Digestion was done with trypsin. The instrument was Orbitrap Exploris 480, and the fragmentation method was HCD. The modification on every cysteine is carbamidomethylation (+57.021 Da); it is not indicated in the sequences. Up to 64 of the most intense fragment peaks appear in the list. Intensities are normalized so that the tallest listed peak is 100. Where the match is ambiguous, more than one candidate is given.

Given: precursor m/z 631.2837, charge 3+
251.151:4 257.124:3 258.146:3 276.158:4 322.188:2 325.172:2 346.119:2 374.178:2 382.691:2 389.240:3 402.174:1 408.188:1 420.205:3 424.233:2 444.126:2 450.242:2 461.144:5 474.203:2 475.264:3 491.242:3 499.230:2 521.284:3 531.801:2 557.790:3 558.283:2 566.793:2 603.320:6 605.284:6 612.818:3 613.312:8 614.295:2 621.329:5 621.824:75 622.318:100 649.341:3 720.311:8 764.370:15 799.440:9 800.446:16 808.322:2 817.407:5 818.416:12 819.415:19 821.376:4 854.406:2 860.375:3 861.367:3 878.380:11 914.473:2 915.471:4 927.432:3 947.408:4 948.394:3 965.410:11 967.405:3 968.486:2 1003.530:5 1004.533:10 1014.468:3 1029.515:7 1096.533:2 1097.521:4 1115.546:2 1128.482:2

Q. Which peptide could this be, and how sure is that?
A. LHAQAQDYSGTDNANMR
Assignment confidence: high, 99%

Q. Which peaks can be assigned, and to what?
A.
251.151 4 b2
257.124 3 unassigned
258.146 3 unassigned
276.158 4 unassigned
322.188 2 b3
325.172 2 b6++
346.119 2 unassigned
374.178 2 b7-NH3++
382.691 2 b7++
389.240 3 unassigned
402.174 1 y7-H2O++
408.188 1 unassigned
420.205 3 y3
424.233 2 unassigned
444.126 2 unassigned
450.242 2 b4
461.144 5 unassigned
474.203 2 y9-H2O++
475.264 3 unassigned
491.242 3 y4
499.230 2 b9-NH3++
521.284 3 b5
531.801 2 unassigned
557.790 3 unassigned
558.283 2 unassigned
566.793 2 unassigned
603.320 6 unassigned
605.284 6 y5
612.818 3 unassigned
613.312 8 unassigned
614.295 2 unassigned
621.329 5 unassigned
621.824 75 unassigned
622.318 100 unassigned
649.341 3 b6
720.311 8 y6
764.370 15 b7
799.440 9 unassigned
800.446 16 unassigned
808.322 2 unassigned
817.407 5 unassigned
818.416 12 unassigned
819.415 19 unassigned
821.376 4 unassigned
854.406 2 unassigned
860.375 3 y8-H2O
861.367 3 unassigned
878.380 11 y8
914.473 2 unassigned
915.471 4 unassigned
927.432 3 b8
947.408 4 y9-H2O
948.394 3 y9-NH3
965.410 11 y9
967.405 3 unassigned
968.486 2 unassigned
1003.530 5 unassigned
1004.533 10 unassigned
1014.468 3 b9
1029.515 7 unassigned
1096.533 2 unassigned
1097.521 4 unassigned
1115.546 2 unassigned
1128.482 2 y10

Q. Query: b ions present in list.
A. b2, b3, b4, b5, b6, b7, b8 and b9.

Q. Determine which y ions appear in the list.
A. y3, y4, y5, y6, y8, y9 and y10.